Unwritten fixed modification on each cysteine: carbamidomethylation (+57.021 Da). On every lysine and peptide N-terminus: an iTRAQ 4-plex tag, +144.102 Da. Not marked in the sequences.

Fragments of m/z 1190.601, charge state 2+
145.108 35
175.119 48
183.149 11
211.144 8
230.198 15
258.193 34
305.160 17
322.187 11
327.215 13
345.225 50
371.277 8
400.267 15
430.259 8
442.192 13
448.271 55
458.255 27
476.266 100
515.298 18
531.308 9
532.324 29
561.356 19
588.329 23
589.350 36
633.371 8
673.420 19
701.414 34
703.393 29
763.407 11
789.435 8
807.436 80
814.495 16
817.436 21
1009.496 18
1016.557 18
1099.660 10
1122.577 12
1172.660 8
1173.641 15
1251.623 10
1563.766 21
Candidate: ISMINNPSQEISDSSTPIFR [99%]
Modified residues: only the fixed ones
Formula: C99[13C]3H166N27[15N]O35S
Bonds covered: 14 of 19
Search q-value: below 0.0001
Source protein: UDP-glucose:glycoprotein glucosyltransferase 1 (Uggt1, Q6P5E4)
Protein positions: 793-812
Organism: Mus musculus
Residues whose order the peaks leave open: P7-Q9, S12-D13, P17-I18
Matched peaks: 175.119 y(1); 322.187 y(2); 532.324 y(4); 633.371 y(5); 807.436 y(7); 1009.496 y(9); 1122.577 y(10); 1251.623 y(11); 1563.766 y(14); 258.193 b(1); 345.225 b(2); 476.266 b(3); 589.350 b(4); 703.393 b(5); 817.436 b(6); 305.160 y(2)-NH3; 515.298 y(4)-NH3; 327.215 b(2)-H2O; 458.255 b(3)-H2O; 230.198 a(1); 448.271 a(3); 561.356 a(4); 183.149 int(PI-CO); 211.144 int(PI); 442.192 int(PSQE); 145.108 whole tag

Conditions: The specimen is from Mus musculus. Recorded for this sample: material: sperm; itraq mix: Cmtm4 knockout and wild type. Digested with trypsin. Which instrument? Q Exactive.